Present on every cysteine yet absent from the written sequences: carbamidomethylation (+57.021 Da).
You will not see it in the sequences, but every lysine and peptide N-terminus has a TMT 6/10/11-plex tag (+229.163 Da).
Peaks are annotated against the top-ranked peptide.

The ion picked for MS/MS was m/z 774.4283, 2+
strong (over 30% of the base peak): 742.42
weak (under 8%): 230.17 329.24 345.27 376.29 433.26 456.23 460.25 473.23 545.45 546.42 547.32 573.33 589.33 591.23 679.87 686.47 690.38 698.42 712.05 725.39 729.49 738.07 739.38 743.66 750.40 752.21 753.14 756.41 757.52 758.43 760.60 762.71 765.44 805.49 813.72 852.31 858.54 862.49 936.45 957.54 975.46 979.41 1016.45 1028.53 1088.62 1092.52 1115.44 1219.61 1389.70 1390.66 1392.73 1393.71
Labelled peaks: y9 957.54 | b7 979.41 | b8 +L 1092.52 | b3-H2O 573.33 | b6-H2O 862.49 | parent-H2O²⁺ 765.44
Peptide: DM(ox)VSMAVLPLAR (fairly high)
PTMs: oxidation on M2; Chemical formula: C64[13C]4H119N16[15N]O19S2; Theoretical neutral mass: 1546.8414 Da; Error: +0.4 ppm; Explained intensity: 10%; Backbone bonds with an ion: 3 of 11; Precursor neutral mass: 1546.842 Da; Stretches of unproven order: D1-V3, S4-V7, P9-R12

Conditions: The analysed material came from Homo sapiens. Sample details: run type: fraction series; strain: Jurkat; material: cells; health: T-cell acute lymphoblastic leukemia cell line; time: 4 hours; tmt channels: vehicle (DMSO) x3, ALV1 1 µM, ALV2 1 µM; fraction: 1. The digesting enzyme was trypsin. Instrument: Orbitrap Fusion Lumos, CID. Fragment tolerance: 0.5 m/z.